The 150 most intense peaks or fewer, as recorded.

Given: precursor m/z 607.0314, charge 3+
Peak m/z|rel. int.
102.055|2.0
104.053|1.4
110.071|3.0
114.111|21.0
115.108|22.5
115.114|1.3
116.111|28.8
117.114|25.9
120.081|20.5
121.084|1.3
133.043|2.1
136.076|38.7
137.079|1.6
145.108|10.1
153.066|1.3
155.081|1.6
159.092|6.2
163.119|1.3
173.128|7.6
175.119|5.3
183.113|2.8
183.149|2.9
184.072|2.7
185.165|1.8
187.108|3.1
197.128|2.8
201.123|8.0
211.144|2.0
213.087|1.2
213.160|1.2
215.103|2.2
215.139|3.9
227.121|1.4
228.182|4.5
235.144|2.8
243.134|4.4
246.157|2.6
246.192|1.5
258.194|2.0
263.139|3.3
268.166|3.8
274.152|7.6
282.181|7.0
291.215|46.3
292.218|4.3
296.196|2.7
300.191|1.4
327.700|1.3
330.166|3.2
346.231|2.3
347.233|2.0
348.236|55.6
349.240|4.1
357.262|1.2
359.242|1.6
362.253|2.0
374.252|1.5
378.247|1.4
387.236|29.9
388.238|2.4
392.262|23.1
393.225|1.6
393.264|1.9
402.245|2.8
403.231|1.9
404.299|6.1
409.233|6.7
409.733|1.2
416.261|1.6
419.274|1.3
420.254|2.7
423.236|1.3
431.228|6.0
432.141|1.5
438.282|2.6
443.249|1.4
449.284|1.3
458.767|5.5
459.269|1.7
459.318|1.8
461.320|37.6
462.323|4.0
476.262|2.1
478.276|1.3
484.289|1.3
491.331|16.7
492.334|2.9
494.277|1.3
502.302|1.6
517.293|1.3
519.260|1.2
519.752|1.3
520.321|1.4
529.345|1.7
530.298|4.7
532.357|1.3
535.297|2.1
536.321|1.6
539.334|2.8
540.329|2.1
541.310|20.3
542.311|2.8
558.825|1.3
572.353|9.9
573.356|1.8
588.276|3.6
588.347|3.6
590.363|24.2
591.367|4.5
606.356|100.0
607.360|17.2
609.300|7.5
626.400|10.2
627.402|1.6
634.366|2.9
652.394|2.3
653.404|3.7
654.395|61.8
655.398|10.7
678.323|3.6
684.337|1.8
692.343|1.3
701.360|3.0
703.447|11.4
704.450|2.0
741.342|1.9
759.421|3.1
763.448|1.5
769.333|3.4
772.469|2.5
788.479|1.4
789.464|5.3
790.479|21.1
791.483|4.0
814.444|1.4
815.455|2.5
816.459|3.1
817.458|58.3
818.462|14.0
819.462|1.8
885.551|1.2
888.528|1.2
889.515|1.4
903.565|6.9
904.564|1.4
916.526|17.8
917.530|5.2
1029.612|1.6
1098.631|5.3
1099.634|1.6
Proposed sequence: (itraq4)-EIPGIYVLSLEIGK(itraq4)
Chance of being right: 99%
Calculated mass: 1818.0746 Da
Bonds covered: 13 of 13
From protein: Palmitoyl-protein thioesterase 1 (Ppt1, O88531)
Residues: 61-74
Protein's organism: Mus musculus
Measured neutral mass: 1818.072 Da
Order taken from the database: none
Marked peaks:
291.215: y1+
348.236: y2+
461.320: y3+
590.363: y4+
703.447: y5+
790.479: y6+
903.565: y7+
274.152: b1+
387.236: b2+
484.289: b3+
541.310: b4+
654.395: b5+
817.458: b6+
916.526: b7+
1029.612: b8+
572.353: y4-H2O+
772.469: y6-H2O+
885.551: y7-H2O+
1098.631: b9-H2O+
246.157: a1+
359.242: a2+
626.400: a5+
789.464: a6+
888.528: a7+
155.081: int(PG)
173.128: int(LS-CO)
183.113: int(LS-H2O)
183.149: int(IP-CO)
185.165: int(VL-CO)
201.123: int(LS)
211.144: int(IP)
213.160: int(VL)
215.139: int(LE-CO)
235.144: int(YV-CO)
243.134: int(LE)
263.139: int(YV)
268.166: int(IPG)
282.181: int(VLS-H2O)
300.191: int(VLS)
330.166: int(SLE)
431.228: int(PGIY)
443.249: int(LSLE)
530.298: int(PGIYV)
102.055: imm E
136.076: imm Y
145.108: tag ion
114.111: reporter ion
115.108: reporter ion
115.114: reporter ion
116.111: reporter ion
117.114: reporter ion
137.079: imm Y iso1
292.218: y1+ iso1
349.240: y2+ iso1
388.238: b2+ iso1
462.323: y3+ iso1
542.311: b4+ iso1
573.356: y4-H2O+ iso1
591.367: y4+ iso1
627.402: a5+ iso1
655.398: b5+ iso1
704.450: y5+ iso1
791.483: y6+ iso1
818.462: b6+ iso1
819.462: b6+ iso2
904.564: y7+ iso1
917.530: b7+ iso1
1099.634: b9-H2O+ iso1

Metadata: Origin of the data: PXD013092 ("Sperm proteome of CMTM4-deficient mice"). Organism: Mus musculus. Digest: trypsin. Data were collected on Q Exactive.